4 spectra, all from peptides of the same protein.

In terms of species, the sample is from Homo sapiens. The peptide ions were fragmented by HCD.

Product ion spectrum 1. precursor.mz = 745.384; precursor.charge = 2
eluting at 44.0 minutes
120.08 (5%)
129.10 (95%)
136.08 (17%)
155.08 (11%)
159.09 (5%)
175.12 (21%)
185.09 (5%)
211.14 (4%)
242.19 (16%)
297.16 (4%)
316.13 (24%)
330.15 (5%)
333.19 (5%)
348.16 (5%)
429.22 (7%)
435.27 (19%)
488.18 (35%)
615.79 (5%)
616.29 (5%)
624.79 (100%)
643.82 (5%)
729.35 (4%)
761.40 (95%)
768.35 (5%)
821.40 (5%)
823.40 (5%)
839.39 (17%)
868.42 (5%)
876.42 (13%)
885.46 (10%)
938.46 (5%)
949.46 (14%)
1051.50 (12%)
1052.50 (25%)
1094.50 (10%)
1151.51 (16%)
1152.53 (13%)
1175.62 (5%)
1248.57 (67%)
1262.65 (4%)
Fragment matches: {"175.12": "y1", "435.27": "y3", "761.40": "y6", "876.42": "y7", "1094.50": "y9", "1151.51": "y10", "1248.57": "y11", "624.79": "y11^2+", "242.19": "b2", "729.35": "b7", "615.79": "y11-H2O^2+", "616.29": "y11-NH3^2+", "155.08": "internal PG", "488.18": "internal PGSMD", "120.08": "F immonium"}
First choice: LKPGSMDPNDFLR, probability 0.99

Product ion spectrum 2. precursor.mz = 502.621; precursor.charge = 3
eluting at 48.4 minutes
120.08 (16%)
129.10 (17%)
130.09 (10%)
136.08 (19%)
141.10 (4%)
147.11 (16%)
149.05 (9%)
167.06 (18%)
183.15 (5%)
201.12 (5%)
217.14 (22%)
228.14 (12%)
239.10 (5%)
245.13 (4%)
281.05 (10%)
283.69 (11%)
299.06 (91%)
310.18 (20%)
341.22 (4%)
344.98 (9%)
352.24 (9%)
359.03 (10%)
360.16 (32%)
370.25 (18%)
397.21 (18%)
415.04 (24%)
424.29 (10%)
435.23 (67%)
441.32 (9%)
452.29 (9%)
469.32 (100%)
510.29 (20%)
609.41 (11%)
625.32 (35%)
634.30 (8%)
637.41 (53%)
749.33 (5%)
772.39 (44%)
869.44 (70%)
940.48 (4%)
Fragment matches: {"147.11": "y1", "310.18": "y2", "397.21": "y3", "510.29": "y4", "625.32": "y5", "772.39": "y6", "869.44": "y7", "435.23": "y7^2+", "940.48": "y8", "370.25": "b3", "469.32": "b4", "283.69": "b5^2+", "637.41": "b6", "129.10": "y1-H2O", "130.09": "y1-NH3", "352.24": "b3-H2O", "452.29": "b4-NH3", "441.32": "a4", "609.41": "a6", "201.12": "internal LS", "217.14": "internal PF-CO", "228.14": "internal QV", "245.13": "internal PF", "341.22": "internal IQV", "360.16": "internal PFD", "120.08": "F immonium", "136.08": "Y immonium"}
First choice: KIQVPAPFDLSYK, probability 0.99

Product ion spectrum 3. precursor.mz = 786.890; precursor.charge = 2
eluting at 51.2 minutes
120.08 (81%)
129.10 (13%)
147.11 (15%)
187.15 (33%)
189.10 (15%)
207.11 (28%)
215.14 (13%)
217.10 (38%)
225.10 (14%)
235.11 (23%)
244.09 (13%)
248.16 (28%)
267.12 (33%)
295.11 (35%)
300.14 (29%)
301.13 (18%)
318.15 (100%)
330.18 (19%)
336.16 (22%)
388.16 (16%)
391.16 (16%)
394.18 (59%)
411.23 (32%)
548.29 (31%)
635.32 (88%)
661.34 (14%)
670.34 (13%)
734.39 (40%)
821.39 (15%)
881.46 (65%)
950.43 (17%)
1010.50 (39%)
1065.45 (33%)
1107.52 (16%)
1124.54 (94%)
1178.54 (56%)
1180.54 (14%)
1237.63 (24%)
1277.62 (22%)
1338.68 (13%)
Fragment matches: {"147.11": "y1", "248.16": "y2", "411.23": "y3", "548.29": "y4", "635.32": "y5", "734.39": "y6", "881.46": "y7", "1010.50": "y8", "1124.54": "y9", "1237.63": "y10", "1338.68": "y11", "235.11": "b2", "336.16": "b3", "129.10": "y1-H2O", "1107.52": "y9-NH3", "217.10": "b2-H2O", "318.15": "b3-H2O", "821.39": "b7-H2O", "207.11": "a2", "187.15": "internal TL-CO", "215.14": "internal TL", "225.10": "internal SH", "244.09": "internal NE", "301.13": "internal HY", "388.16": "internal SHY", "391.16": "internal NEF", "120.08": "F immonium"}
First choice: FSTLNEFVSHYTK, probability 0.90

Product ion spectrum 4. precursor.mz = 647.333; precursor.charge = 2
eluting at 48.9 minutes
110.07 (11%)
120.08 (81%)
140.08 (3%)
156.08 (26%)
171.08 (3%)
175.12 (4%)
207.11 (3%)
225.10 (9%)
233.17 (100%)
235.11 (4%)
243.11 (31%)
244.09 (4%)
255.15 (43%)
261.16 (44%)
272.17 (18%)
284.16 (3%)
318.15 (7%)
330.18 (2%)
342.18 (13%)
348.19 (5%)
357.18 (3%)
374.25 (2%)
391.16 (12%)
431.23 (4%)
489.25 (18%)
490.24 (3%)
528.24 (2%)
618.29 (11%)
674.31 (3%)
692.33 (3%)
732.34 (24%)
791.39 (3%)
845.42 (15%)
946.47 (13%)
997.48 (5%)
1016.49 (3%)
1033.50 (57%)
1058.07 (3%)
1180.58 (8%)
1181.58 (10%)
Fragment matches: {"156.08": "y1", "243.11": "y2", "342.18": "y3", "489.25": "y4", "618.29": "y5", "732.34": "y6", "845.42": "y7", "946.47": "y8", "1033.50": "y9", "1180.58": "y10", "261.16": "b2", "348.19": "b3", "225.10": "y2-H2O", "330.18": "b3-H2O", "431.23": "b4-H2O", "233.17": "a2", "207.11": "internal FS-CO", "235.11": "internal FS", "244.09": "internal NE", "357.18": "internal LNE", "391.16": "internal NEF", "110.07": "H immonium", "120.08": "F immonium", "1181.58": "y10 isotope"}
First choice: IFSTLNEFVSH, probability 0.99

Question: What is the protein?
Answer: Tyrosine-protein kinase FRK (FRK, P42685).

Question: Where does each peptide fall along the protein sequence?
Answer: IFSTLNEFVSH (182-192), FSTLNEFVSHYTK (183-195), KIQVPAPFDLSYK (210-222), LKPGSMDPNDFLR (264-276).

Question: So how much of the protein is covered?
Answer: Sequence coverage: 40/505 residues, 8%.